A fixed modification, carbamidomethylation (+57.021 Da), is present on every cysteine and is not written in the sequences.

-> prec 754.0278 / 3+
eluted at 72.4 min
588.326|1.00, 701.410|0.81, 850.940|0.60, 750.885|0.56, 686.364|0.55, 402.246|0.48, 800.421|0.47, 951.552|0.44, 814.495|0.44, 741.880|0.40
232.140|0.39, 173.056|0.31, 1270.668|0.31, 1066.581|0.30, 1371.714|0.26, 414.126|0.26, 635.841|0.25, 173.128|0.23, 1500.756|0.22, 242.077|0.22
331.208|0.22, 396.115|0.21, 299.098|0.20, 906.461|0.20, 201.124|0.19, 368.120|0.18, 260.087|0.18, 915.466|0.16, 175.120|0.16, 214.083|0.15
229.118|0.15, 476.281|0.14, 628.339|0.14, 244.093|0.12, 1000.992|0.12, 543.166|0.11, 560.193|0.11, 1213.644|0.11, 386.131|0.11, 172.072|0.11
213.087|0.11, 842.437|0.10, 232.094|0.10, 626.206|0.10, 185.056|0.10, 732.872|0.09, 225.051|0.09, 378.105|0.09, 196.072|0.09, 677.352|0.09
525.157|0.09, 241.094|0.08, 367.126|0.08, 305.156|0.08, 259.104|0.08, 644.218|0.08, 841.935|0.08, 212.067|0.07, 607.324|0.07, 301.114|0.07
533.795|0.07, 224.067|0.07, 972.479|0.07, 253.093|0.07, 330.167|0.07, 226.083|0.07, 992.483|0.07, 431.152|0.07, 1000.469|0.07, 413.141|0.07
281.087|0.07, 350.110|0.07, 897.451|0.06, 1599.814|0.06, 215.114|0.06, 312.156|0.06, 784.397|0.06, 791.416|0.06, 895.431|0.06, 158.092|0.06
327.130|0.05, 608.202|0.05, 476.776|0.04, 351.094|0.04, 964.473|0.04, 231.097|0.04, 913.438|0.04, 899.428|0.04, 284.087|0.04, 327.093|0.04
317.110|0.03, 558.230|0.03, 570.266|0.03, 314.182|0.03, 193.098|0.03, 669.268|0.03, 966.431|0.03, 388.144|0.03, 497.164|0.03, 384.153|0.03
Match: DGSGNETVETGFDHLIWAVGR
Match probability: 99%
Mods: none | Elemental formula: C98H146N28O34 | Monoisotopic mass: 2259.0556 Da | Precursor mass error: +2.6 ppm | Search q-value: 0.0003 | Stretches of unproven order: D1-G2
Labelled peaks: 175.120: y1, 232.140: y2, 331.208: y3, 402.246: y4, 588.326: y5, 701.410: y6, 814.495: y7, 951.552: y8, 476.281: y8++, 1066.581: y9, 533.795: y9++, 1213.644: y10, 607.324: y10++, 1270.668: y11, 635.841: y11++, 1371.714: y12, 686.364: y12++, 1500.756: y13, 750.885: y13++, 1599.814: y14, 800.421: y14++, 850.940: y15++, 915.466: y16++, 972.479: y17++, 1000.992: y18++, 173.056: b2, 260.087: b3, 317.110: b4, 431.152: b5, 560.193: b6, 158.092: y1-NH3, 215.114: y2-NH3, 314.182: y3-NH3, 677.352: y12-H2O++, 741.880: y13-H2O++, 791.416: y14-H2O++, 841.935: y15-H2O++, 842.437: y15-NH3++, 906.461: y16-H2O++, 992.483: y18-NH3++, 242.077: b3-H2O, 299.098: b4-H2O, 413.141: b5-H2O, 414.126: b5-NH3, 543.166: b6-NH3, 644.218: b7-NH3, 232.094: a3, 172.072: internal GN, 173.128: internal TV-CO, 201.124: internal TV, 213.087: internal ET-H2O, 226.083: internal NE-H2O, 229.118: internal VE, 231.097: internal ET, 241.094: internal SGN-H2O, 244.093: internal NE, 253.093: internal DH, 259.104: internal SGN, 301.114: internal GNE, 312.156: internal ETV-H2O, 330.167: internal ETV, 388.144: internal SGNE

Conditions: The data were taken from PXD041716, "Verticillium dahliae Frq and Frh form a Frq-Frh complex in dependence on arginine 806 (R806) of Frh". Taxonomy: Verticillium dahliae JR2. The sample: strain: JR2; material: mycelium; medium: simulated xylem medium (liquid); time: 2 days. Cleaved with trypsin. Fragmentation: HCD; instrument: Q Exactive HF.